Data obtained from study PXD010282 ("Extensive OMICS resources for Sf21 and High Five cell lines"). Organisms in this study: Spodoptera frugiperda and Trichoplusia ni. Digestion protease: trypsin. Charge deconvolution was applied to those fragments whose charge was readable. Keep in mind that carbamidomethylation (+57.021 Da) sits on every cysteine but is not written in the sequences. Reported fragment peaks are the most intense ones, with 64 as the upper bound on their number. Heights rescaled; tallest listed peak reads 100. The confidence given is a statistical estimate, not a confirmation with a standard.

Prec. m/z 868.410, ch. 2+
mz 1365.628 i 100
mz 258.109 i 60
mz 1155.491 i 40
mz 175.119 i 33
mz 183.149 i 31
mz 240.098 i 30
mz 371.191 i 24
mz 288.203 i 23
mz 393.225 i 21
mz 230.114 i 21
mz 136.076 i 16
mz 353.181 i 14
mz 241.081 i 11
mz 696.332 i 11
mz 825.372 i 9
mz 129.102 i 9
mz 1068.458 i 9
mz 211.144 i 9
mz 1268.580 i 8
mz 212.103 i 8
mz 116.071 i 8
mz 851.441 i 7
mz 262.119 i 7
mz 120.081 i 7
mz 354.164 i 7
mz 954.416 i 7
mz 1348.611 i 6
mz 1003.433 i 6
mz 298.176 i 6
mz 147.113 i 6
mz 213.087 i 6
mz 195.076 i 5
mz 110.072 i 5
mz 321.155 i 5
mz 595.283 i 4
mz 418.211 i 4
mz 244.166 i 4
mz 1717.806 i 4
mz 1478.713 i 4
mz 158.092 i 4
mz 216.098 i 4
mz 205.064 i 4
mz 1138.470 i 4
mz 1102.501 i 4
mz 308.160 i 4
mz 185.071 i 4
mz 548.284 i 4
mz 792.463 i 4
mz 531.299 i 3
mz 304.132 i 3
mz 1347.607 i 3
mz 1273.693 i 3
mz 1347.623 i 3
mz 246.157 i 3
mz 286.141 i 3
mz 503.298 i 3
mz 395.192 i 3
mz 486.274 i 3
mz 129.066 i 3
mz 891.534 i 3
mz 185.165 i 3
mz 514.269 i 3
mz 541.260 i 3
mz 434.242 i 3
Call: QEIPISNEETSDFAR
ID confidence: 0.99
PTMs: none | Molecular formula: C73H114N20O29 | Matched intensity: 72% | Bonds covered: 12 of 14 | From protein: Docking protein 1 (LOC118276052, A0A2H1VWL7) | Position in protein: 326-340 | Organism: Spodoptera frugiperda
Ion assignments:
immonium F 120.081
y1-NH3 158.092
y1 175.119
int. IP-CO 183.149
int. IP 211.144
a2 230.114
b2-H2O 240.098
b2-NH3 241.081
y2 246.157
b2 258.109
int. PIS 298.176
b3-H2O 353.181
b3-NH3 354.164
b3 371.191
y3 393.225
int. PISNE 541.260
y5 595.283
y6 696.332
y7 825.372
y8 954.416
y9 1068.458
y10-NH3 1138.470
y10 1155.491
y11 1268.580
y12-H2O 1347.623
y12-NH3 1348.611
y12 1365.628
y13 1478.713